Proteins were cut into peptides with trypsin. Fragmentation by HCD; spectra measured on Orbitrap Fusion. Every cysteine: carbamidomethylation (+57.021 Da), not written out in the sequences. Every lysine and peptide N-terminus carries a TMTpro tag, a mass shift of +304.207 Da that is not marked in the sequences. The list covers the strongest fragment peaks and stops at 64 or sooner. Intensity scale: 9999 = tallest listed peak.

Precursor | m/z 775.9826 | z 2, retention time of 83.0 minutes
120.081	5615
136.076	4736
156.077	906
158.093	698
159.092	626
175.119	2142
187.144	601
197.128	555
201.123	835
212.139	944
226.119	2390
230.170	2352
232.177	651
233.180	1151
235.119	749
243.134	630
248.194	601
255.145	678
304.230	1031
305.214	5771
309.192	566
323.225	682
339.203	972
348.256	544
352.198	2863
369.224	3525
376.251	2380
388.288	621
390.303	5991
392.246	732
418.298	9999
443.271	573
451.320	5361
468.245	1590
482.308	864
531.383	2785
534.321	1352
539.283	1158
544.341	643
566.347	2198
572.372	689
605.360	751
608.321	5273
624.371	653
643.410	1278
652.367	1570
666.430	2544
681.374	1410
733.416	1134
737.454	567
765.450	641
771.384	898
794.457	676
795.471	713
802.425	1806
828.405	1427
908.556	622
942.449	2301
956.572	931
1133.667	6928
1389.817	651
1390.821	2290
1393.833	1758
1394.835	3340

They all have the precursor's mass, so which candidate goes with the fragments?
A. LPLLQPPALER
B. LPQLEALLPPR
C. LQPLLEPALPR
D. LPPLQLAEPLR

(B)
Count of matched b and y ions: 3 for A, 10 for B, 6 for C and 3 for D.

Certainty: high, 99%
Fragment ions: 158.09: y1-NH3, 175.12: y1, 255.15: y2-NH3, 305.21: cleaved tag, 339.20: internal PQL, 352.20: y3-NH3, 369.22: y3, 390.30: a1, 418.30: b1, 468.25: internal PQLE, 482.31: y4, 539.28: internal PQLEA, 643.41: b3, 652.37: internal PQLEAL, 666.43: y6, 795.47: y7, 908.56: y8, 956.57: b6, 1133.67: y10